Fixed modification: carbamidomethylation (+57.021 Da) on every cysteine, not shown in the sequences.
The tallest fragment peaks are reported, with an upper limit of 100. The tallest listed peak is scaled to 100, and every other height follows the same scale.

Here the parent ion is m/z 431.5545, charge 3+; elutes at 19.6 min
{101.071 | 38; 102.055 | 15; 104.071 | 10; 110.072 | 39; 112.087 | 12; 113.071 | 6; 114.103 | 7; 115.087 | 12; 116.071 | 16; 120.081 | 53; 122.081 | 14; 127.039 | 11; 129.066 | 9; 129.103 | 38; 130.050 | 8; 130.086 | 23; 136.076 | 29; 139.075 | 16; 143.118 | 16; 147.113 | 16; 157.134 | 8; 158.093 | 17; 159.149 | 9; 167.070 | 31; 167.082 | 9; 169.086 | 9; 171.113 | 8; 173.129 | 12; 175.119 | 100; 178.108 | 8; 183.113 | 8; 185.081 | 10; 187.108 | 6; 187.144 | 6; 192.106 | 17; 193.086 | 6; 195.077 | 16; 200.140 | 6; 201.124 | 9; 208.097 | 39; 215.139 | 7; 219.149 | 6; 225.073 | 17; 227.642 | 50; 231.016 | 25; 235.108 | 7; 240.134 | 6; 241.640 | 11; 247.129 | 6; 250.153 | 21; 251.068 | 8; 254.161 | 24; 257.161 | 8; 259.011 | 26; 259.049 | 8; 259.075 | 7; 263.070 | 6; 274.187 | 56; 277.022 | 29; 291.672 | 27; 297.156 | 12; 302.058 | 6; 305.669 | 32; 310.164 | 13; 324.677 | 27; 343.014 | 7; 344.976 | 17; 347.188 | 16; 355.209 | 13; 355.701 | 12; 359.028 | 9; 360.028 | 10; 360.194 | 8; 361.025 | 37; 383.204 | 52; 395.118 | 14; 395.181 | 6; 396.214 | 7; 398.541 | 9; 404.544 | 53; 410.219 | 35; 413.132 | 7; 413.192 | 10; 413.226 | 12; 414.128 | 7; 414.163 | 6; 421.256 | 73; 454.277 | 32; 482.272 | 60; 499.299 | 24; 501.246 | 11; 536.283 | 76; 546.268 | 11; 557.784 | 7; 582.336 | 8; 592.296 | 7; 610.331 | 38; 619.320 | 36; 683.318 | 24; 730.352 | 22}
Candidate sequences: {"PREVQM(+15.99)DFVR": 0.99}
PTMs: oxidation on M6 | Monoisotopic mass: 1291.6343 Da | Precursor mass error: +5.7 ppm | Matched intensity: 43% | Bonds covered: 8 of 9 | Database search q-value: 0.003 | Residues the ladder does not order: P1-R2
Identified fragments:
- 101.07: Imm-Q
- 102.06: Imm-E
- 112.09: Imm-R-NH3
- 120.08: Imm-F
- 158.09: y1-NH3
- 175.12: y1
- 192.11: b3^2+
- 241.64: b4^2+
- 254.16: b2
- 257.16: y2-NH3
- 274.19: y2
- 297.16: b5-NH3^2+
- 305.67: b5^2+
- 355.21: a3
- 383.20: b3
- 410.22: prec-CH4SO^3+
- 421.26: y3
- 454.28: a4
- 482.27: b4
- 536.28: y4
- 582.34: a5
- 610.33: b5
- 619.32: y5-CH4SO
- 683.32: y5

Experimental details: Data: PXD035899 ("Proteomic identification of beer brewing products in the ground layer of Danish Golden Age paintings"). Sample conditions: material: painting ground layer (canvas). enzyme=trypsin. The measurements used Q Exactive HF as the mass spectrometer and HCD for fragmentation.